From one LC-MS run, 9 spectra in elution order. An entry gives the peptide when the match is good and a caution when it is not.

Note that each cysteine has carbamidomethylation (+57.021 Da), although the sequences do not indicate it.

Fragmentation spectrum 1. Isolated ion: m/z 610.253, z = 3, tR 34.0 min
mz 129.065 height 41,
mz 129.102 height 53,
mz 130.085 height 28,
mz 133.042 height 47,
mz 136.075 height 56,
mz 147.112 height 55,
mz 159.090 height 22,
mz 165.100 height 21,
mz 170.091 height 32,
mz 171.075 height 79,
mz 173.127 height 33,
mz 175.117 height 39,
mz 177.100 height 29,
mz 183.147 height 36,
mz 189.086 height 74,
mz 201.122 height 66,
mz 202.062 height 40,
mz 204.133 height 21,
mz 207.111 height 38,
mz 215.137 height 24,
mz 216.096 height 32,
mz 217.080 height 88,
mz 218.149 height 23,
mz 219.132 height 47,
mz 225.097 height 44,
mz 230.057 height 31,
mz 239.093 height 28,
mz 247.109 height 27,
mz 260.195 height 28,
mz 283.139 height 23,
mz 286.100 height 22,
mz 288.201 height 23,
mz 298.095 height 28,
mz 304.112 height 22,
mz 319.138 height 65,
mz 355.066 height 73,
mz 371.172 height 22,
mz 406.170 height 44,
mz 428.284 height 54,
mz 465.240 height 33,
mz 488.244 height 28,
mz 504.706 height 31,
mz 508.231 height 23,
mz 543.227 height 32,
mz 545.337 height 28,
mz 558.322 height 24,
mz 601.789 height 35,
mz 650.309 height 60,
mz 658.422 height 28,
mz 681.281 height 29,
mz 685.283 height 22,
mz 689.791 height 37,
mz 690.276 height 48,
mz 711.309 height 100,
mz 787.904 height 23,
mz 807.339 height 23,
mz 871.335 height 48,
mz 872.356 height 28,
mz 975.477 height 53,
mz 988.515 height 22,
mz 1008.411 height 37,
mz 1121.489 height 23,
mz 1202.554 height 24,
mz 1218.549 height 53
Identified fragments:
319.14  y2
406.17  y3
543.23  y4
711.31  y6
1008.41  y8
504.71  y8(2+)
1121.49  y9
1218.55  y10
689.79  y11(2+)
217.08  b2
304.11  b3
286.10  b3-H2O
189.09  a2
371.17  internal CPL
508.23  internal CPLH
133.04  Imm-C(cam)
136.08  Imm-Y
Assignment: TDSFCPLHCPAHSHY (0.99)
Calculated monoisotopic mass: 1827.7457 Da
Source protein: IgGFc-binding protein (FCGBP, Q9Y6R7)

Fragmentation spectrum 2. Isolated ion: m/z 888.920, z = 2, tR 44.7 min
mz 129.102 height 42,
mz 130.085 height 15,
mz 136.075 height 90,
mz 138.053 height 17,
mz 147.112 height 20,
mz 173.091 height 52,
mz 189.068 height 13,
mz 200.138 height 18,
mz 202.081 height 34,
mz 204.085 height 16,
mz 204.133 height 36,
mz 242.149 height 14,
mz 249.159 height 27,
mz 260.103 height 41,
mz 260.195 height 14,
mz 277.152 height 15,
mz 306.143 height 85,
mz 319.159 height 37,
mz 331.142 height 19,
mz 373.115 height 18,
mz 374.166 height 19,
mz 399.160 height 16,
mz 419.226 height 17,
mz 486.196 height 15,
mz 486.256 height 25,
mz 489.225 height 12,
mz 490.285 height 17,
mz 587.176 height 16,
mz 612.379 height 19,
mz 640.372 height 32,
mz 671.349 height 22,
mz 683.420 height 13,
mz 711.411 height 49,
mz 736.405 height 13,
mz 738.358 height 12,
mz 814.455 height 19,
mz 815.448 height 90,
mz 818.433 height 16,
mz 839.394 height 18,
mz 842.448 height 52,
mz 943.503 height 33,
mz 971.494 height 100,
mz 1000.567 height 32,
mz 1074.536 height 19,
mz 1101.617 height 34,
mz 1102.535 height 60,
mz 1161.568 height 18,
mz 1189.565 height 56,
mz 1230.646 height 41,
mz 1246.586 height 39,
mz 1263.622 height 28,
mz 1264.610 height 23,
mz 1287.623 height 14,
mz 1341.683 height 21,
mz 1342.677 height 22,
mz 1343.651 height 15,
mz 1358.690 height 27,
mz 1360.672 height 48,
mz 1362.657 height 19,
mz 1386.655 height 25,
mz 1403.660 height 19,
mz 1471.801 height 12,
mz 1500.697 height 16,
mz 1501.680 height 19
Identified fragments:
173.09  y2
374.17  y4
640.37  b6
711.41  b7
842.45  b8
971.49  b9
486.26  b9(2+)
1102.54  b10
1189.57  b11
1246.59  b12
1403.66  b13
1386.66  b13-NH3
1500.70  b14-NH3
612.38  a6
683.42  a7
814.46  a8
943.50  a9
1074.54  a10
1161.57  a11
Assignment: RPVSSIAMEMSGR[+0.9840]NSGP (0.90)
Calculated monoisotopic mass: 1775.8295 Da
Source protein: Mucin-21 (MUC21, Q5SSG8)

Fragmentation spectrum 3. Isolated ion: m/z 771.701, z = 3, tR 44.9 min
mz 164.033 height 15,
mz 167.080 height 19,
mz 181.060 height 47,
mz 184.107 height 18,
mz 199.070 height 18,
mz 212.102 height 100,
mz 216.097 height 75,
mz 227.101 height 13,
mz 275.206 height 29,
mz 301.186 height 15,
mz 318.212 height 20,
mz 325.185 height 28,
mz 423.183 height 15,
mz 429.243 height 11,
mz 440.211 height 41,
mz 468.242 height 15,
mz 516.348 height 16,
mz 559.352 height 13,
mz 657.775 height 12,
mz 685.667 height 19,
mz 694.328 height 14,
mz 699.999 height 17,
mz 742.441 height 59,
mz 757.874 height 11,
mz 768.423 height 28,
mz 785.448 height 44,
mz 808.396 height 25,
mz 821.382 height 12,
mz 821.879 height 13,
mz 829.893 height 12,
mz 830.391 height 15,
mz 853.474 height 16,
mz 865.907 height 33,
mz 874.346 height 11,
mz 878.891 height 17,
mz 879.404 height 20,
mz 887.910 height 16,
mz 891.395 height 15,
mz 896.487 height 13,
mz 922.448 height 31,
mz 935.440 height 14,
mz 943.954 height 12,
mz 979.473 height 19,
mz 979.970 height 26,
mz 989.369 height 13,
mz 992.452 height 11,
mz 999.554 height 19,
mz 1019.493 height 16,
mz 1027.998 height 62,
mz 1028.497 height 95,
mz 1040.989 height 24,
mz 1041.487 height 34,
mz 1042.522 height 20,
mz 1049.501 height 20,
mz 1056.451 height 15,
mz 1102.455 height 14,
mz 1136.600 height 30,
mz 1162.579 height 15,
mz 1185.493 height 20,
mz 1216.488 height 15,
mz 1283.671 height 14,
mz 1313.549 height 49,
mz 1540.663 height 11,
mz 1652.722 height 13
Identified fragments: no assignments
Assignment: none found

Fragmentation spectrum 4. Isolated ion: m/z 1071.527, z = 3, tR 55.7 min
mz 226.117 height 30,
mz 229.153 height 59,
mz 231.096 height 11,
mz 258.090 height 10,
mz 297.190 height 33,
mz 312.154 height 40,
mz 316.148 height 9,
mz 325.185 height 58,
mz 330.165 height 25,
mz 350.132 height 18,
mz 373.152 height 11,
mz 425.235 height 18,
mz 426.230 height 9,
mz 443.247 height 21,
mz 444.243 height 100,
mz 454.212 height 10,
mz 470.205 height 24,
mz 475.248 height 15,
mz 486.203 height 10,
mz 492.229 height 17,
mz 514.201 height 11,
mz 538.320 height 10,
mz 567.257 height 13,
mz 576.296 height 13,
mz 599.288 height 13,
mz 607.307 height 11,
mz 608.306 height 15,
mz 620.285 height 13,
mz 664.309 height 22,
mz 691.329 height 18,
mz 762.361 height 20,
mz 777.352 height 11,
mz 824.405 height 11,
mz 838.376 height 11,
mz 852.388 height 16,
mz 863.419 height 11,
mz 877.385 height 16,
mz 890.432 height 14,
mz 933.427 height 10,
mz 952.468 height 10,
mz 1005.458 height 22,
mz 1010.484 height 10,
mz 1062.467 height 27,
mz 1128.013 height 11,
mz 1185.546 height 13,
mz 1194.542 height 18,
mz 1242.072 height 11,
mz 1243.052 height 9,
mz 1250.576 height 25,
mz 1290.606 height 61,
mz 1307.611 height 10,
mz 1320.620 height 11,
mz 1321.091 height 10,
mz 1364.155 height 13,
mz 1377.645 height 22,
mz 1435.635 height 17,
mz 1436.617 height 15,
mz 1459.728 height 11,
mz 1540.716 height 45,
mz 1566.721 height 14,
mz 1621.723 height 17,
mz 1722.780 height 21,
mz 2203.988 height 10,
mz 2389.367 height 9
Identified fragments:
492.23  y4
620.29  y5
691.33  y6
762.36  y7
877.39  y8
1005.46  y9
1062.47  y10
1435.64  y14
1621.72  y16
1722.78  y17
1250.58  y24(2+)
231.10  b2
330.17  b3
443.25  b4
1128.01  y22-NH3(2+)
1242.07  y24-NH3(2+)
312.15  b3-H2O
425.24  b4-H2O
538.32  b5-H2O
1459.73  b28-H2O(2+)
Assignment: ETVILRLDQGNLHTSVSSAQGQDAAQSEEK at M+1 (0.60); else ETVILRLDQGN[+0.9840]LHTSVSSAQGQDAAQSEEK (0.25); else ETVILRLDQ[+0.9840]GNLHTSVSSAQGQDAAQSEEK (0.05)
A deamidated peptide is hard to tell from a heavier isotope of the unmodified one.
Source protein: Cornulin (CRNN, Q9UBG3)

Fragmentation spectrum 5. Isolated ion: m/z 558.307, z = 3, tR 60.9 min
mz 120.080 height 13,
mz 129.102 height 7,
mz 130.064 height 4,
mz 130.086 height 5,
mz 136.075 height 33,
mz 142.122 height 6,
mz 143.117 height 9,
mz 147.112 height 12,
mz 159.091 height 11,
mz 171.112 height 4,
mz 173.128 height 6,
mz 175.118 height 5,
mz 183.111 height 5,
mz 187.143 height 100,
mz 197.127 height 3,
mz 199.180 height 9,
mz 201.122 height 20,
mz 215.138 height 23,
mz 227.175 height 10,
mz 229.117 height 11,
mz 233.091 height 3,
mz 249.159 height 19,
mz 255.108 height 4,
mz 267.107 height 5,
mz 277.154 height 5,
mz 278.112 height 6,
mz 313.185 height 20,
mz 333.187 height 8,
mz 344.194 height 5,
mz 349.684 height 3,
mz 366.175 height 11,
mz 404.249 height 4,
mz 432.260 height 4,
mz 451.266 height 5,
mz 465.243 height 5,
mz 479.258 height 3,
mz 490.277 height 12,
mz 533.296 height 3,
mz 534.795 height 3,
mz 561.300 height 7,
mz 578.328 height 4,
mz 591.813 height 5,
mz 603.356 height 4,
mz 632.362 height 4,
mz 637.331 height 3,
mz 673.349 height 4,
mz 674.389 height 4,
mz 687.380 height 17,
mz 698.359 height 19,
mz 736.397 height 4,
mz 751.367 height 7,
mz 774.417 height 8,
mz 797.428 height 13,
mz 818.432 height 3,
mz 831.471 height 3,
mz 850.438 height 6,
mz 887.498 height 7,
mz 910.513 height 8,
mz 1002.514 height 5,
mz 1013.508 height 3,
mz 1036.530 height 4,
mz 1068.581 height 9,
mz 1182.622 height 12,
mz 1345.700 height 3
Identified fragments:
147.11  y1
333.19  y2
432.26  y3
561.30  y4
698.36  y5
349.68  y5(2+)
797.43  y6
910.51  y7
1068.58  y9
534.80  y9(2+)
1182.62  y10
591.81  y10(2+)
1345.70  y11
673.35  y11(2+)
215.14  b2
129.10  y1-H2O
130.09  y1-NH3
197.13  b2-H2O
187.14  a2
199.18  internal II-CO
201.12  internal EV-CO
227.18  internal II
229.12  internal EV
249.16  internal IY-CO
267.11  internal HE
277.15  internal IY
278.11  internal YN
366.18  internal VHE
451.27  internal TLVH
465.24  internal VHEV
479.26  internal LVHE
136.08  Imm-Y
159.09  Imm-W
Assignment: TIIYNGTLVHEVWK (0.99)
Calculated monoisotopic mass: 1671.8984 Da
Source protein: Protein-glutamine gamma-glutamyltransferase E (TGM3, Q08188)

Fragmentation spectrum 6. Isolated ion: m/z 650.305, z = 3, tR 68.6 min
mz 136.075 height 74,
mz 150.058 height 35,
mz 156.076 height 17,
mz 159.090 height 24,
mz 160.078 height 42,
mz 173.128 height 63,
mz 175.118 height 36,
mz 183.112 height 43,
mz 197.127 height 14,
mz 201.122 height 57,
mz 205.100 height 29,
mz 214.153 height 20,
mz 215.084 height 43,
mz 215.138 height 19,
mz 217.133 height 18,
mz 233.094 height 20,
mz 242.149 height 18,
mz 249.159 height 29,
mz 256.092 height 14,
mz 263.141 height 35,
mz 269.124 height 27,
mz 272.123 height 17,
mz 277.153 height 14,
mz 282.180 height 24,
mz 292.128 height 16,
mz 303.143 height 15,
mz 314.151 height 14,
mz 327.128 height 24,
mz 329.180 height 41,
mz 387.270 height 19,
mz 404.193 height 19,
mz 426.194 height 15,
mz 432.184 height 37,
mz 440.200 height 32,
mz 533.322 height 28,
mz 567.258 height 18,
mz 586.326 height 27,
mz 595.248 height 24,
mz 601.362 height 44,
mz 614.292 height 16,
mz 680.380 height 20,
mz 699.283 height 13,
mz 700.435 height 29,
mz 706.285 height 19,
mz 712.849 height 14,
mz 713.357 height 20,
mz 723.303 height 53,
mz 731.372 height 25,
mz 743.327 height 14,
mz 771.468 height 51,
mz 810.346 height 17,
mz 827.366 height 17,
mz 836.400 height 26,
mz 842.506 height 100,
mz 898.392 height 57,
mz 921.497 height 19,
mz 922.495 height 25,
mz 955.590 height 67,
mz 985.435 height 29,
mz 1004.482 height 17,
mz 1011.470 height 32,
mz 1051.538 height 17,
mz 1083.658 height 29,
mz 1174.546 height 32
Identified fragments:
156.08  y1
303.14  y2
440.20  y3
827.37  y6
898.39  y7
1011.47  y8
1174.55  y9
233.09  b2
215.08  b2-H2O
314.15  b3-H2O
205.10  a2
136.08  Imm-Y
Assignment: MTVADGTVYIAQQMHFH (0.99)
Calculated monoisotopic mass: 1947.8971 Da
Source protein: Carbonic anhydrase 6 (CA6, P23280)

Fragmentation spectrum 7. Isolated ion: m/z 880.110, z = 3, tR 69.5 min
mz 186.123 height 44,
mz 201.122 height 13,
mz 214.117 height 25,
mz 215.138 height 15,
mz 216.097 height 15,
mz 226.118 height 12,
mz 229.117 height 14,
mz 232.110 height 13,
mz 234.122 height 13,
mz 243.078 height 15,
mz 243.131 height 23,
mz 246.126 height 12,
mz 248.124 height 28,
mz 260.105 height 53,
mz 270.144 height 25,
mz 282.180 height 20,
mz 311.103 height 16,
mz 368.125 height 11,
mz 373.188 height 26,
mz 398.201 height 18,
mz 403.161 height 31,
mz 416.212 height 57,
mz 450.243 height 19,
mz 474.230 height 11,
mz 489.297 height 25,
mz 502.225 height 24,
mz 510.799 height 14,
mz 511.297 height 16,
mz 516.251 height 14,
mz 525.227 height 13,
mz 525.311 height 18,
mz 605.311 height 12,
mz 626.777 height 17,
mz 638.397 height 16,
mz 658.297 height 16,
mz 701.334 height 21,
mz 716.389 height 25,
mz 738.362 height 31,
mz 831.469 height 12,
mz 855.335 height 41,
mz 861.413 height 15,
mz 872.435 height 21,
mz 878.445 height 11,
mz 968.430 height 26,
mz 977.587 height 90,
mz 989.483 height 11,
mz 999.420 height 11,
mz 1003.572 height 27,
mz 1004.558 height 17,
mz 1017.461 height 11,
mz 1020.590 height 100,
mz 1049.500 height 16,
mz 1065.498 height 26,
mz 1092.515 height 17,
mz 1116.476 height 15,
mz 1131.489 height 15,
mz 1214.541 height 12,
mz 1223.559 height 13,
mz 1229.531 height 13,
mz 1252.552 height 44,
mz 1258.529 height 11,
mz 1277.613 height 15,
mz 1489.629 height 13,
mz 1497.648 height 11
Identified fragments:
1020.59  y9
510.80  y9(2+)
260.11  b2
373.19  b3
502.23  b4
1003.57  y9-NH3
1258.53  b12-H2O
232.11  a2
226.12  internal PGA
403.16  internal CLE
511.30  y9(2+) iso1
Assignment: VCLEITEDGGDSIEVPGARILQ[+0.9840]HK at M+1 (0.60)

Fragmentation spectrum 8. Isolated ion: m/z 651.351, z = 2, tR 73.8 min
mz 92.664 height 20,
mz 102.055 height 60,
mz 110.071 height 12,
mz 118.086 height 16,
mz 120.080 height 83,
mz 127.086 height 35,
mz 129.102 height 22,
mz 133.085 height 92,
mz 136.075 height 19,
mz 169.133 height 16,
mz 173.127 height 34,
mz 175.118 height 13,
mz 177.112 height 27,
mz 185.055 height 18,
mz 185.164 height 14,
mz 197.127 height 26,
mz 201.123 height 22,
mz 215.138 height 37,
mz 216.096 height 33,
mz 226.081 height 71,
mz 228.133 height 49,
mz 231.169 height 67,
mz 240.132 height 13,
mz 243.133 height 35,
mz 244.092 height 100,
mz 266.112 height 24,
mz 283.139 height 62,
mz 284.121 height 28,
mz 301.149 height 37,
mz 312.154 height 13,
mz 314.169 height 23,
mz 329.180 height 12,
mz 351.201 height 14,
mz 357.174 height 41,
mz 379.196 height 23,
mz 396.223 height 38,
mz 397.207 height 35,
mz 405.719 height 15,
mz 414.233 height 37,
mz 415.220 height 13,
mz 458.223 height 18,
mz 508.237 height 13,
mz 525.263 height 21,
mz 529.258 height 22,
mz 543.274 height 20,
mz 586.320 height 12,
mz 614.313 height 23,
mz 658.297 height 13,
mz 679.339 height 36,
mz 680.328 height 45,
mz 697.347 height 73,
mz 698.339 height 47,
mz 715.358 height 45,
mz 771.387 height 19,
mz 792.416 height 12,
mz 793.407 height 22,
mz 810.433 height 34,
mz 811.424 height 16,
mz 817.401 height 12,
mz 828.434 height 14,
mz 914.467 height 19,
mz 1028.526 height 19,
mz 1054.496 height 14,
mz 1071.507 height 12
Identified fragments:
118.09  y1
231.17  y2
301.15  b2
414.23  b3
543.27  b4
614.31  b5
715.36  b6
828.43  b7
283.14  b2-H2O
284.12  b2-NH3
396.22  b3-H2O
397.21  b3-NH3
525.26  b4-H2O
697.35  b6-H2O
810.43  b7-H2O
405.72  b7-H2O(2+)
1054.50  b9-NH3
586.32  a5
314.17  internal LEA
329.18  internal TIN
357.17  internal INE
415.22  internal LEAT
458.22  internal TINE
102.06  Imm-E
Assignment: [+43.0058]-EKLEATINELV (0.55); else EK[+43.0058]LEATINELV (0.30)
The peaks do not settle the modification site.
Source protein: Thioredoxin (TXN, P10599)

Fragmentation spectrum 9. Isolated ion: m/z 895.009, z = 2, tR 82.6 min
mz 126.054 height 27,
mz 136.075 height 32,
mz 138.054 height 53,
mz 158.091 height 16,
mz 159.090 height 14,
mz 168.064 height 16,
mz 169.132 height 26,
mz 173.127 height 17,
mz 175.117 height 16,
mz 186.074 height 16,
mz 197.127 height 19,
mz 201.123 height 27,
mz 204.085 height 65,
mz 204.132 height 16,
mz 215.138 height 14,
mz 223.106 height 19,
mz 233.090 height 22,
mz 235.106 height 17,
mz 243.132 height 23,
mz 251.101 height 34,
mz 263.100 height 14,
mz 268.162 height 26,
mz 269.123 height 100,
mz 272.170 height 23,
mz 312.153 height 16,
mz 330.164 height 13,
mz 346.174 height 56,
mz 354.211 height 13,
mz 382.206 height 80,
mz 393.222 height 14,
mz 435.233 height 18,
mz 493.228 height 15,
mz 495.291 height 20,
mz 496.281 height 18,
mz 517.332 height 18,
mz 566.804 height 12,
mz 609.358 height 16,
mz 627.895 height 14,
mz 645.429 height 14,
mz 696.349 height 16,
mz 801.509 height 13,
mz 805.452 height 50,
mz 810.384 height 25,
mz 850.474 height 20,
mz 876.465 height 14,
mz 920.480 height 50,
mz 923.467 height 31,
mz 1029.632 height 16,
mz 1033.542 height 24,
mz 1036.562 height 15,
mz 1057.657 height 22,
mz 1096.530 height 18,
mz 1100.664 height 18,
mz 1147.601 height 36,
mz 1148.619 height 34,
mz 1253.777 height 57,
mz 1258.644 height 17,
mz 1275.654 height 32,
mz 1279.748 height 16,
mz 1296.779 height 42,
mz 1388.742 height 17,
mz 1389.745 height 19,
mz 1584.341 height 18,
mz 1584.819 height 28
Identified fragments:
204.13  y2
517.33  y5
801.51  y7
1029.63  y9
1100.66  y10
1296.78  y12
251.10  b2
493.23  b4
1279.75  y12-NH3
233.09  b2-H2O
346.17  b3-H2O
223.11  a2
136.08  Imm-Y
Assignment: YSLEPVAVELK[+43.0058]SLLGK (0.35)

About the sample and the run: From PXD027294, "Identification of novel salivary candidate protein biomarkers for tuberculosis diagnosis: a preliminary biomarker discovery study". The sample derives from Homo sapiens. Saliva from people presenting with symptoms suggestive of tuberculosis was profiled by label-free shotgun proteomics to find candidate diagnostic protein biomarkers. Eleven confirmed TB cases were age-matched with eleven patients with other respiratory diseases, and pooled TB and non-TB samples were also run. Conditions of this sample: material: saliva. The proteins had been digested by trypsin. The instrument in this experiment was Q Exactive; ions were fragmented by HCD.